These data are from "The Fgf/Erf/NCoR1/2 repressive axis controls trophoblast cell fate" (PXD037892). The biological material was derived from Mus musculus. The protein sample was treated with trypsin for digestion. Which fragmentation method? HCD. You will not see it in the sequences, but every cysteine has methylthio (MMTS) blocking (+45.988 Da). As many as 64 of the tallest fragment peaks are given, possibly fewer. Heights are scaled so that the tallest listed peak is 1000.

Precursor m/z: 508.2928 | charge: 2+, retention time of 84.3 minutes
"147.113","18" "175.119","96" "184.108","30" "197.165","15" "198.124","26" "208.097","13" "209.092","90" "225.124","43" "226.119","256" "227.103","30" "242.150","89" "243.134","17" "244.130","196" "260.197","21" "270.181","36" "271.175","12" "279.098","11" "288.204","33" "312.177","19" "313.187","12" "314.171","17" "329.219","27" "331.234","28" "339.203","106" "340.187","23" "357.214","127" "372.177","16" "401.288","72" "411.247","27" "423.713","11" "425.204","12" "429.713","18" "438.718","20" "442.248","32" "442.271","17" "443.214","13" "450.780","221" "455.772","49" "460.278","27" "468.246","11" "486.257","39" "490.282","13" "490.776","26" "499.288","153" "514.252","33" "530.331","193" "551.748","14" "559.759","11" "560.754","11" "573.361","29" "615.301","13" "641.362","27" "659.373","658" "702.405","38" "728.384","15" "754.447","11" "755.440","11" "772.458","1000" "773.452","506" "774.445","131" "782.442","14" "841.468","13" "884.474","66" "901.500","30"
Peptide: DKLEEILR
Match probability: 0.99
PTMs: none
Molecular formula: C44H78N12O15
Intensity explained: 69%
Observed mass: 1014.571 Da
Residues the ladder does not order: none
Peaks accounted for: [(175.12, "y(1)"), (288.20, "y(2)"), (401.29, "y(3)"), (530.33, "y(4)"), (659.37, "y(5)"), (772.46, "y(6)"), (450.78, "y(7)++"), (244.13, "b(2)"), (357.21, "b(3)"), (486.26, "b(4)"), (615.30, "b(5)"), (728.38, "b(6)"), (841.47, "b(7)"), (271.18, "y(2)-NH3"), (641.36, "y(5)-H2O"), (754.45, "y(6)-H2O"), (442.27, "y(7)-NH3++"), (226.12, "b(2)-H2O"), (227.10, "b(2)-NH3"), (339.20, "b(3)-H2O"), (340.19, "b(3)-NH3"), (468.25, "b(4)-H2O"), (329.22, "a(3)"), (499.29, "precursor-H2O++"), (225.12, "int(LE-H2O)"), (243.13, "int(LE)"), (372.18, "int(LEE)")]